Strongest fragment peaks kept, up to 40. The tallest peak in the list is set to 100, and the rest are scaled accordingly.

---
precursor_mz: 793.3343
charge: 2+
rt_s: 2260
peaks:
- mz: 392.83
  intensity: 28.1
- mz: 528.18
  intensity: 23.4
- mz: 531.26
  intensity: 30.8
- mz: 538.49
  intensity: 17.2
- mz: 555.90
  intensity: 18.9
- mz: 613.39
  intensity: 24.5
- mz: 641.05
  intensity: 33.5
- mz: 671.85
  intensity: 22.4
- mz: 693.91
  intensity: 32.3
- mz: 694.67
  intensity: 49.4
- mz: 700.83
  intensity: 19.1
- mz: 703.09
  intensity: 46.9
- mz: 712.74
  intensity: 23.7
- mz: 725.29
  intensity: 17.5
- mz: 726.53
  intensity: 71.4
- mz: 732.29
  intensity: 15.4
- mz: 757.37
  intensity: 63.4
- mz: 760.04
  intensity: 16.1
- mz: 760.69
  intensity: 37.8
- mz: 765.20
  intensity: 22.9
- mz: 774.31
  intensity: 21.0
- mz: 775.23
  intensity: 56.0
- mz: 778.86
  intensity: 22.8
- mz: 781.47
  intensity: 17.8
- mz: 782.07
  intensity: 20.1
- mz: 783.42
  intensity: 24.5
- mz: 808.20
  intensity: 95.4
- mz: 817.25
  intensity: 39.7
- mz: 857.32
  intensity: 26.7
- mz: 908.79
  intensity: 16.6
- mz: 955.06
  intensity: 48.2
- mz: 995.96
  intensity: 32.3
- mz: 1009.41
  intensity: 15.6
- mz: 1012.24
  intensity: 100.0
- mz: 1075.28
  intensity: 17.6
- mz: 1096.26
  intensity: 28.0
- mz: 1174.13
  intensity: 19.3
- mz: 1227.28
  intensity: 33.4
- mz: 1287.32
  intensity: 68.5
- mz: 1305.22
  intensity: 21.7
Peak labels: 531.26 = y4, 693.91 = y5 +Y, 808.20 = y6 +N, 955.06 = y7 +F, 1012.24 = y8 +G, 1227.28 = y10 +SQ, 671.85 = y11++ +D, 1305.22 = b11, 726.53 = b12++ +F, 555.90 = b5-H2O, 760.04 = b7-H2O, 1174.13 = b10-H2O, 1287.32 = b11-H2O
Rank 1: ENDSQGFNYHIFD (0.99)
Molecular formula: C70H92N18O25; Calculated monoisotopic mass: 1584.6481 Da; Explained intensity: 43%; Taxon: Trichococcus patagoniensis; Precursor neutral mass: 1584.654 Da

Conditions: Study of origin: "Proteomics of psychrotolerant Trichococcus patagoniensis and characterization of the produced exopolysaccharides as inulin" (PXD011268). The sample analysed here came from Trichococcus patagoniensis. Peptides were produced with trypsin as the protease. Note that the data were acquired on LTQ Orbitrap with CID fragmentation. The fragment scans are low resolution (about ±0.5 m/z).